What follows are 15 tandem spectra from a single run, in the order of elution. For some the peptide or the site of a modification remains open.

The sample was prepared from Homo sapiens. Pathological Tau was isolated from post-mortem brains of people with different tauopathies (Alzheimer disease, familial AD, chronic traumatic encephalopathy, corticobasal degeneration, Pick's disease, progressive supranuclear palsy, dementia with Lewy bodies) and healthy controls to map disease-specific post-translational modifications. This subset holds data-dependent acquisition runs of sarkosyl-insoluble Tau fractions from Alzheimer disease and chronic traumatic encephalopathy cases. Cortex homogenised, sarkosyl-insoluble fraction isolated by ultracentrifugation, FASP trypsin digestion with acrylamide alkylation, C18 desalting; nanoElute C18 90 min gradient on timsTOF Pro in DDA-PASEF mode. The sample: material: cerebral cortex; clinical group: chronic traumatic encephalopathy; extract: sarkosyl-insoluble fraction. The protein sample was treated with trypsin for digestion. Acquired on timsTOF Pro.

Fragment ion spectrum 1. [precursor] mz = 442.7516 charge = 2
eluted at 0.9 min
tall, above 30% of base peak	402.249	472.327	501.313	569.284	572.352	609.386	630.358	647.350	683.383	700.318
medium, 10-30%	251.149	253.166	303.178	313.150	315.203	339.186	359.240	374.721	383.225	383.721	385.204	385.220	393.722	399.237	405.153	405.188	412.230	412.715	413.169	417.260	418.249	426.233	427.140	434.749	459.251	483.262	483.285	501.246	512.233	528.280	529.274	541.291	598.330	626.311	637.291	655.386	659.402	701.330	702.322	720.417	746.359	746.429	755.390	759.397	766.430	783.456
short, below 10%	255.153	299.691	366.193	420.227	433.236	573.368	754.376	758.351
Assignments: 303.178 = y2, 402.249 = y3, 501.313 = y4, 572.352 = y5, 655.386 = y6, 783.456 = y7, 313.150 = b3, 483.262 = b5, 385.220 = y3-NH3, 766.430 = y7-NH3, 383.225 = y7-H2O^2, 383.721 = y7-NH3^2
Matches: {"TQT(-18.01)AVVQR": "85%", "none of these": "15%"}

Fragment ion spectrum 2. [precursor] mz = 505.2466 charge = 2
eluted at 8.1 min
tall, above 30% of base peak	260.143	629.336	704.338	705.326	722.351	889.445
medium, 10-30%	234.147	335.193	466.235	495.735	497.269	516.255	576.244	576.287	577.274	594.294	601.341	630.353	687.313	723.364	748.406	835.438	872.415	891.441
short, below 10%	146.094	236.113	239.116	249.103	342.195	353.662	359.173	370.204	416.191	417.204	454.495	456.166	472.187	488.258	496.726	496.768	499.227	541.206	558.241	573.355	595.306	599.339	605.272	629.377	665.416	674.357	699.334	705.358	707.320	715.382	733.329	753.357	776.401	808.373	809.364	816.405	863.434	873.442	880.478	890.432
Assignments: 234.147 = y2, 335.193 = y3, 466.235 = y4, 594.294 = y5, 722.351 = y6, 835.438 = y7, 416.191 = b3, 576.287 = y5-H2O, 577.274 = y5-NH3, 704.338 = y6-H2O, 705.326 = y6-NH3, 260.143 = a2, 496.726 = parent-NH3^2
Matches: {"C(+71.04)IQQMTSK": "99%"}

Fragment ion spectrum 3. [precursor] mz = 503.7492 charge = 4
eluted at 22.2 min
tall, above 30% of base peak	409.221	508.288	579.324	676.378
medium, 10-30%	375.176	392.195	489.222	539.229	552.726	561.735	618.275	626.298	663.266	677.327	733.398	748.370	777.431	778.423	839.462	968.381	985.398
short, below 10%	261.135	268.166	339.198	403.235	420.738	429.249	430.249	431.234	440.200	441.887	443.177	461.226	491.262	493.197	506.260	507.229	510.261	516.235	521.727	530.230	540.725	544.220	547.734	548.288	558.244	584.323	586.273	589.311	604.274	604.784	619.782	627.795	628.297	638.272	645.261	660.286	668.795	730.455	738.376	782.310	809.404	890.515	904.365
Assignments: 409.221 = y3, 508.288 = y4, 579.324 = y5, 676.378 = y6, 777.431 = y7, 890.515 = y8, 985.398 = b8, 493.197 = b8^2, 561.735 = b9^2, 618.275 = b10^2, 668.795 = b11^2, 392.195 = y3-NH3, 491.262 = y4-NH3, 584.323 = y11-H2O^2, 968.381 = b8-NH3, 552.726 = b9-H2O^2, 660.286 = b11-NH3^2, 268.166 = PAV internal
Matches: {"(+27.99)-KHNNC(+71.04)MASHLTPAVYAR": "20%", "KHNNC(+71.04)MAS(+27.99)HLTPAVYAR": "10%", "none of these": "70%"}
The site of the modification is ambiguous.

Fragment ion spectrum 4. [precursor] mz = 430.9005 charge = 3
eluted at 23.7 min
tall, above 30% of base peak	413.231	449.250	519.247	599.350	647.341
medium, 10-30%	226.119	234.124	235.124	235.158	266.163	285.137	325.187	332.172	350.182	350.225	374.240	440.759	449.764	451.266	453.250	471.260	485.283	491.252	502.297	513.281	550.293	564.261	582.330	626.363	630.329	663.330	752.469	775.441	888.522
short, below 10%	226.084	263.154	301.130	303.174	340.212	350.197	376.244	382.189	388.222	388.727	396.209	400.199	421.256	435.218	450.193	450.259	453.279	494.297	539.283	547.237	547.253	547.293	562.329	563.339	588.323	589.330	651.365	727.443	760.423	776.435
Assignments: no assignments
Matches: not identified

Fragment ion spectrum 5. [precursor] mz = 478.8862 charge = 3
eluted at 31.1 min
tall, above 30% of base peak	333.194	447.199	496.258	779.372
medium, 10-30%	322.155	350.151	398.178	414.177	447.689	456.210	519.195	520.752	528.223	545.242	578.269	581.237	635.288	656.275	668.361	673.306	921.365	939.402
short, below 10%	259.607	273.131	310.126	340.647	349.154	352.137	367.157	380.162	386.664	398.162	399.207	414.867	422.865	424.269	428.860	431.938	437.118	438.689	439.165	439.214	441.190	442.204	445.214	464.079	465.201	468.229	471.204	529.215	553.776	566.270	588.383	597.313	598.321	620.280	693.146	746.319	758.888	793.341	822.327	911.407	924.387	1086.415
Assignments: 333.194 = y2, 496.258 = y3, 779.372 = y6, 414.177 = b3, 471.204 = b4, 528.223 = b5, 656.275 = b6, 939.402 = b9, 445.214 = y7-H2O^2, 635.288 = y11-H2O^2, 822.327 = b8-H2O, 911.407 = a9
Matches: {"FEHGGQDS(-18.01)VYWK": "45%", "FEHGGQD(-18.01)SVYWK": "40%"}
The site of the modification is ambiguous.

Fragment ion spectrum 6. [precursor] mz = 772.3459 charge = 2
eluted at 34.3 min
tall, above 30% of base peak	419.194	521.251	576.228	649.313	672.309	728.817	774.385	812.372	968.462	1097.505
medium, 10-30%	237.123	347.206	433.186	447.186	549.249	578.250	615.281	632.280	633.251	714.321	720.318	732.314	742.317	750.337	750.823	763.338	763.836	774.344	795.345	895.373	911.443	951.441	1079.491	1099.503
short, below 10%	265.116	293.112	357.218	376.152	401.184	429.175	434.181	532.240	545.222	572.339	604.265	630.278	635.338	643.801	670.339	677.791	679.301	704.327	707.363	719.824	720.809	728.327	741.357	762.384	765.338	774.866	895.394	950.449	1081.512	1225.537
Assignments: 347.206 = y3, 521.251 = y4, 649.313 = y5, 812.372 = y6, 911.443 = y7, 968.462 = y8, 1097.505 = y9, 549.249 = y9^2, 672.309 = y11^2, 447.186 = b4, 576.228 = b5, 633.251 = b6, 732.314 = b7, 895.373 = b8, 632.280 = y5-NH3, 795.345 = y6-NH3, 950.449 = y8-H2O, 951.441 = y8-NH3, 1079.491 = y9-H2O, 728.327 = y12-NH3^2, 429.175 = b4-H2O, 714.321 = b7-H2O, 419.194 = a4, 704.327 = a7, 763.338 = parent-H2O^2, 763.836 = parent-NH3^2, 265.116 = YE-CO internal, 293.112 = YE internal, 376.152 = ET(-18.01)Y internal
Matches: {"AET(-18.01)YEGVYQC(+71.04)TAR": "75%", "AE(-18.01)TYEGVYQC(+71.04)TAR": "10%"}
The site of the modification is ambiguous.

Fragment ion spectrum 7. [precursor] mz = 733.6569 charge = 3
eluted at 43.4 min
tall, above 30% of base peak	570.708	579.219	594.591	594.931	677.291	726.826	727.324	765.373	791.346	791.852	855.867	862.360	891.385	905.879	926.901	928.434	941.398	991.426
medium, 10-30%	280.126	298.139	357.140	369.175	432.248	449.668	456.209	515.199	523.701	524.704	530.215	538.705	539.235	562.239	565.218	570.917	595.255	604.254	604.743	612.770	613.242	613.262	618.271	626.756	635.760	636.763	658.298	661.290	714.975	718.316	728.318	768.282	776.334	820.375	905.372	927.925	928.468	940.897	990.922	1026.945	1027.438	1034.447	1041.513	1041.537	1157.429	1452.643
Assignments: 618.271 = y6, 539.235 = b9^2, 612.770 = b10^2, 677.291 = b11^2, 1452.643 = b12, 726.826 = b12^2, 791.346 = b13^2, 855.867 = b14^2, 891.385 = b15^2, 926.901 = b16^2, 991.426 = b17^2, 1026.945 = b18^2, 604.254 = b10-NH3^2, 718.316 = b12-NH3^2, 727.324 = b12^2 iso1, 791.852 = b13^2 iso1, 1027.438 = b18^2 iso1
Matches: {"RPSPHDEEEFEVEEAAEAQ": "99%"}

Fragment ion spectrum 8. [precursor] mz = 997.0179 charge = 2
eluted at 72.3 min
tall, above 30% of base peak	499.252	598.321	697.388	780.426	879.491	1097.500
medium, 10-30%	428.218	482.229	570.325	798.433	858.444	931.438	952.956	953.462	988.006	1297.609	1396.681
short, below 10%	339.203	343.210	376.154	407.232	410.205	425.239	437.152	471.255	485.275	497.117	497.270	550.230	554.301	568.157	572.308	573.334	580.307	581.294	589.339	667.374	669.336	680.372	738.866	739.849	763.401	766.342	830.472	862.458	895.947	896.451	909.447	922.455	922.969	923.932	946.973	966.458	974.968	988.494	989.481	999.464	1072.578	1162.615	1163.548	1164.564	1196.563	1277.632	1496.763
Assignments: 343.210 = y3, 858.444 = y16^2, 989.481 = b10, 572.308 = y10-H2O^2, 988.006 = parent-NH3^2
Matches: {"IYPGAISEGTIYC(+71.04)PIPAR via the M+1 peak": "25%", "NRQTNSVYGRHALPSHR": "25%", "none of these": "50%"}
Another sequence also explains some of the peaks.

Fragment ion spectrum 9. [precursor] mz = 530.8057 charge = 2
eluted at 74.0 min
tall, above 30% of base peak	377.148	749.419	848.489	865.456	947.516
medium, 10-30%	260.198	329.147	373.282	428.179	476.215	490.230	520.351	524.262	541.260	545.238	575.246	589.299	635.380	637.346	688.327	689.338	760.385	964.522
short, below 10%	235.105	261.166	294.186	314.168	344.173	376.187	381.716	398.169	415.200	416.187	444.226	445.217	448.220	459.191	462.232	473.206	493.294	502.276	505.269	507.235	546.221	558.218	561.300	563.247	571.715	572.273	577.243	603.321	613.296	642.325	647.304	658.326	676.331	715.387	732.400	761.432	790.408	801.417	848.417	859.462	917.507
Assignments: 260.198 = y2, 373.282 = y3, 520.351 = y4, 635.380 = y5, 749.419 = y6, 848.489 = y7, 541.260 = b5, 688.327 = b6, 801.417 = b7, 732.400 = y6-NH3, 917.507 = y8-H2O, 294.186 = b3-H2O, 329.147 = VND internal, 376.187 = DFI internal, 377.148 = NDF internal, 476.215 = VNDF internal, 490.230 = NDFI internal
Matches: {"(+26.02)-VSVNDFIIK": "85%", "none of these": "15%"}

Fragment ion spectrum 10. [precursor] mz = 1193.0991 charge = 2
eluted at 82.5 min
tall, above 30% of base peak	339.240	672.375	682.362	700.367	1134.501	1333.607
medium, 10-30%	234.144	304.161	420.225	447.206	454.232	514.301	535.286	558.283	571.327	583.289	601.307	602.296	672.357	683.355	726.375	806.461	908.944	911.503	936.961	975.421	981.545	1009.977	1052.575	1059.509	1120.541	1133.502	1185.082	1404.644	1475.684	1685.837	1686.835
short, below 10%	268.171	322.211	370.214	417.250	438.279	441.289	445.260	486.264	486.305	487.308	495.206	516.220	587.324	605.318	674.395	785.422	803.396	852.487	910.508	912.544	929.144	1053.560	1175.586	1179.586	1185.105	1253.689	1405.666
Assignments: 234.144 = y2, 420.225 = y3, 583.289 = y4, 803.396 = y6, 975.421 = y8, 1133.502 = y10, 1333.607 = y12, 1404.644 = y13, 1475.684 = y14, 1685.837 = y16, 1009.977 = y19^2, 1059.509 = y20^2, 268.171 = b3, 514.301 = b5, 571.327 = b6, 700.367 = b7, 910.508 = b9, 981.545 = b10, 1052.575 = b11, 682.362 = b7-H2O, 486.305 = a5, 672.375 = a7, 417.250 = LVFG internal, 1686.835 = y16 iso1
Matches: {"GPLVFGEPIAASLGTDGT(-18.01)HYWSK": "65%", "GPLVFGEPIAASLGTD(-18.01)GTHYWSK": "15%", "GPLVFGEPIAASLGT(-18.01)DGTHYWSK": "5%", "none of these": "15%"}
The site of the modification is ambiguous.

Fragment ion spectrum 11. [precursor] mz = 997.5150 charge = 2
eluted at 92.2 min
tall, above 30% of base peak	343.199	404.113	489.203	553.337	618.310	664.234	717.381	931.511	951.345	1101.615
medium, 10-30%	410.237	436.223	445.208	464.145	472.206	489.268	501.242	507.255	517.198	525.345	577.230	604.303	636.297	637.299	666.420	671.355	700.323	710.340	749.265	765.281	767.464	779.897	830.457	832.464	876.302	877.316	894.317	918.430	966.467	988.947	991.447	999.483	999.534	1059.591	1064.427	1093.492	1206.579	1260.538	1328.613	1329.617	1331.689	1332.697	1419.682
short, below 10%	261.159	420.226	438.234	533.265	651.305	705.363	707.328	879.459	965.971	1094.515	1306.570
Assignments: 436.223 = y4, 507.255 = y5, 636.297 = y6, 1328.613 = y13, 343.199 = b3, 553.337 = b5, 666.420 = b6, 767.464 = b7, 918.430 = y10-H2O, 525.345 = a5, 1329.617 = y13 iso1
Matches: {"TQIPILTYQGGSVEAAQAF": "90%"}

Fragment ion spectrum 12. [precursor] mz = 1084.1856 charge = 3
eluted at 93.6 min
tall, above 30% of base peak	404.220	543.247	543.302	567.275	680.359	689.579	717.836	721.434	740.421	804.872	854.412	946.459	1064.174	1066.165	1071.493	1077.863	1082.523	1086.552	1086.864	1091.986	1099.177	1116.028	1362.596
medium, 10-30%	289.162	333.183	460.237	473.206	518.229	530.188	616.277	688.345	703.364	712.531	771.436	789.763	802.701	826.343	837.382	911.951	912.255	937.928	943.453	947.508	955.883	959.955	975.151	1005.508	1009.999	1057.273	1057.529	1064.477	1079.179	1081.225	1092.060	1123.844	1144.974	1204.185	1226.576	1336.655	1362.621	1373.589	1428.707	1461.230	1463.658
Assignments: 333.183 = y3, 404.220 = y4, 567.275 = y5, 680.359 = y6, 1082.523 = y9, 837.382 = y14^2, 1463.658 = y27^2, 543.302 = b11^2, 1362.596 = y25-H2O^2
Matches: {"KPVIAAVN(+0.98)GYAFGGGC(+71.04)ELAM(+15.99)MC(+71.04)DIIYAGEK": "50%", "KPVIAAVN(+0.98)GYAFGGGC(+71.04)ELAMM(+15.99)C(+71.04)DIIYAGEK": "30%", "none of these": "20%"}
The site of the modification is ambiguous.

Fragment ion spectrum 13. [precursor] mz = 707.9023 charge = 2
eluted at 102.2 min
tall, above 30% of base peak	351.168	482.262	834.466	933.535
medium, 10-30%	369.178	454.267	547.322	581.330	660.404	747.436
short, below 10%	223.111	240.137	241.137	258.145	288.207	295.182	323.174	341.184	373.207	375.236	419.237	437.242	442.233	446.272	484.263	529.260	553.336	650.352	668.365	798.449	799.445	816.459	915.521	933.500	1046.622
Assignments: no assignments
Matches: not identified

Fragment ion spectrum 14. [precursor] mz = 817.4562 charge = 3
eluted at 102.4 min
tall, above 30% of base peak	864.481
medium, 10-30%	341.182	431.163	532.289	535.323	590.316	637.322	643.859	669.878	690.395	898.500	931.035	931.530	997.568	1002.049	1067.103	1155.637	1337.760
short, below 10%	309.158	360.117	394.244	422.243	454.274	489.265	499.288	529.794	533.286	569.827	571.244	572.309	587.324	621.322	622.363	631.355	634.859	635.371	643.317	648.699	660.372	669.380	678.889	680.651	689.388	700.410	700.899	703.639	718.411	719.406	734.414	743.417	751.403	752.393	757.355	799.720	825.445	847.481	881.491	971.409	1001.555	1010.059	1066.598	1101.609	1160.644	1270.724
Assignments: 489.265 = y5, 590.316 = y6, 689.388 = y7, 454.274 = b4, 751.403 = b7, 864.481 = b8, 529.794 = b10^2, 743.417 = b14^2, 881.491 = b16^2, 931.035 = b17^2, 1010.059 = b19^2, 1066.598 = b20^2, 572.309 = y6-H2O, 634.859 = b12-NH3^2, 734.414 = b14-H2O^2, 1001.555 = b19-NH3^2, 1101.609 = b21-NH3^2, 535.323 = PPNIL internal, 637.322 = PEPEAI internal, 931.530 = b17^2 iso1, 1067.103 = b20^2 iso1
Matches: {"KVPEPEAIPPNILSYLVTGISVN": "90%"}

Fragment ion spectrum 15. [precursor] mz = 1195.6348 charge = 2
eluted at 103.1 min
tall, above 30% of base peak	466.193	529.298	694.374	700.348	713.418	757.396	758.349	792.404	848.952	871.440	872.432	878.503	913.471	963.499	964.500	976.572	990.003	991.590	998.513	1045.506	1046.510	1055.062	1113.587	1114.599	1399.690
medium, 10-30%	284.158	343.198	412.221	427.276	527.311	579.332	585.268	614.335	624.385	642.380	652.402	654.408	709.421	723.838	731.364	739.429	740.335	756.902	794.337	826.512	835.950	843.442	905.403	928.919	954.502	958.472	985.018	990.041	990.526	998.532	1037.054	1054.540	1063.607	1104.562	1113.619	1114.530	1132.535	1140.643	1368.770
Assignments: 694.374 = y6, 878.503 = y8, 991.590 = y9, 758.349 = b7, 871.440 = b8, 958.472 = b9, 1045.506 = b10, 1132.535 = b11, 1399.690 = b14, 740.335 = b7-H2O, 1114.530 = b11-H2O, 843.442 = a8, 343.198 = LQT internal, 1046.510 = b10 iso1
Matches: {"GLGQEC(+71.04)VLSSSPAVLALQTSLVF": "90%"}